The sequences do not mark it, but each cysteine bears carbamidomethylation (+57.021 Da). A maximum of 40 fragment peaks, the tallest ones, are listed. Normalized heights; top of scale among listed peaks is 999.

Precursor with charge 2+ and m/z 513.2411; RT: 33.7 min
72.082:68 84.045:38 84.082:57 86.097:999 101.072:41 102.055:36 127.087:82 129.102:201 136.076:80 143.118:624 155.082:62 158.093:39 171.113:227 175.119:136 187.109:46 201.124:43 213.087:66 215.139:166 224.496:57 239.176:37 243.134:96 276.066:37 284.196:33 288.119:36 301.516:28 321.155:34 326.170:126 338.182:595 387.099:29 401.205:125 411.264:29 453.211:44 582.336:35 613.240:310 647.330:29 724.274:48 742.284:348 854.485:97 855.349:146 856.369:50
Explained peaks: y1 at 175.119; y2 at 338.182; y3 at 453.211; y4 at 613.240; y5 at 742.284; b2 at 171.113; b3 at 284.196; y1-NH3 at 158.093; y2-NH3 at 321.155; y5-H2O at 724.274; a2 at 143.118; internal LE-CO at 215.139; internal LE at 243.134; internal CD at 276.066; imm. E-H2O at 84.045; imm. L/I at 86.097; imm. E at 102.055; imm. Y at 136.076
Rank 1: GLLECDYR, 0.99
Elemental formula: C43H68N12O15S
Error: +2.8 ppm
Share of listed intensity explained: 72%
Bonds covered: 6 of 7
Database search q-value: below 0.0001
Taxon: Streptomyces peucetius
Residues whose order the peaks leave open: G1-L2

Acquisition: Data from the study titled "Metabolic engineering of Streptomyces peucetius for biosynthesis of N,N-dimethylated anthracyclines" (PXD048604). This sample is of Streptomyces peucetius subsp. caesius origin. Digestion enzyme: trypsin. Instrument: Q Exactive HF (fragmentation by HCD).